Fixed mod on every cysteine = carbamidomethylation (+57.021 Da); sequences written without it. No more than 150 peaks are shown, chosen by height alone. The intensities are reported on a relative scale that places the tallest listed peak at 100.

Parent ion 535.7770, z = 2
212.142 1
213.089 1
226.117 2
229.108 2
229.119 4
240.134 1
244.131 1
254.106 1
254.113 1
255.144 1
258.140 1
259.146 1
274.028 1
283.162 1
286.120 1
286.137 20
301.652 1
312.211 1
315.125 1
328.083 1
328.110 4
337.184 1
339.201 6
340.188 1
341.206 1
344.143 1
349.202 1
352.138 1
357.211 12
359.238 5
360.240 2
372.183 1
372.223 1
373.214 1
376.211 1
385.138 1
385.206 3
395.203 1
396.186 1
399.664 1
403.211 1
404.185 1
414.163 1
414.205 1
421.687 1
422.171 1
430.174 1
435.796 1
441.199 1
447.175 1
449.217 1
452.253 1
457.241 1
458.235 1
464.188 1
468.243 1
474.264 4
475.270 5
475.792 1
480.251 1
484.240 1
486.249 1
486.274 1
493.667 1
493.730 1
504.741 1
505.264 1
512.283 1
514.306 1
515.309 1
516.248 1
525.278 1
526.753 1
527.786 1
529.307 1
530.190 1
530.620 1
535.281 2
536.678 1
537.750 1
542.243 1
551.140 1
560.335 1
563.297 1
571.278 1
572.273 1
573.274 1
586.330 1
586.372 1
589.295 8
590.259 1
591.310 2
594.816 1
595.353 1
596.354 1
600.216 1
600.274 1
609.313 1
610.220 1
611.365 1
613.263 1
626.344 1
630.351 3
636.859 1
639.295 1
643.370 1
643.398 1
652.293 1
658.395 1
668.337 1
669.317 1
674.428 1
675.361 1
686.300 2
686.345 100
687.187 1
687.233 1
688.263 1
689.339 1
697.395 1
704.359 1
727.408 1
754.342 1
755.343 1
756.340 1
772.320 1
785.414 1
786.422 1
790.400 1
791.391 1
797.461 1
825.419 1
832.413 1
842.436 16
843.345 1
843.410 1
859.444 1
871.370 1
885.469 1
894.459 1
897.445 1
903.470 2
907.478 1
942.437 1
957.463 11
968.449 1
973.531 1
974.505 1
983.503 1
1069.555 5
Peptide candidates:
1. IDGVPDDIAR 99%
Elemental formula: C45H75N13O17 | Matched intensity: 61% | From protein: Large ribosomal subunit protein uL16 (rplP, B8H4E1) | Observed mass: 1069.539 Da | Specificity: one end was not made by the enzyme | Stretches of unproven order: I8-R10
Peaks accounted for:
686.345  y6
286.137  b3
842.436  y8
357.211  a4
957.463  y9
589.295  y5
359.238  y3
229.119  b2
474.264  y4
385.206  b4
360.240  y3 13C
668.337  y6-H2O
441.199  internal PDDI
825.419  y8-NH3
344.143  internal DDI
572.273  y5-NH3
258.140  a3
571.278  y5-H2O
785.414  y7
457.241  y4-NH3
669.317  y6-NH3
786.422  y7 13C

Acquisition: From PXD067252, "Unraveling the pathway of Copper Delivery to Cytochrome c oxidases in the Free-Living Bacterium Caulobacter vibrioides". Taxonomy: Caulobacter vibrioides NA1000. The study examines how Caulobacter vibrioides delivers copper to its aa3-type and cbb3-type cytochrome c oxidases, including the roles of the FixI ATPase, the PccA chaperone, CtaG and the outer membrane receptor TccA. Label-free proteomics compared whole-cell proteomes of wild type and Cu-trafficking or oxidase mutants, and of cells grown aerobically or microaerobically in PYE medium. Sample details: strain: NA1000; material: whole cells. Enzyme used for proteolysis: trypsin. Measurements were performed with timsTOF Pro as the instrument.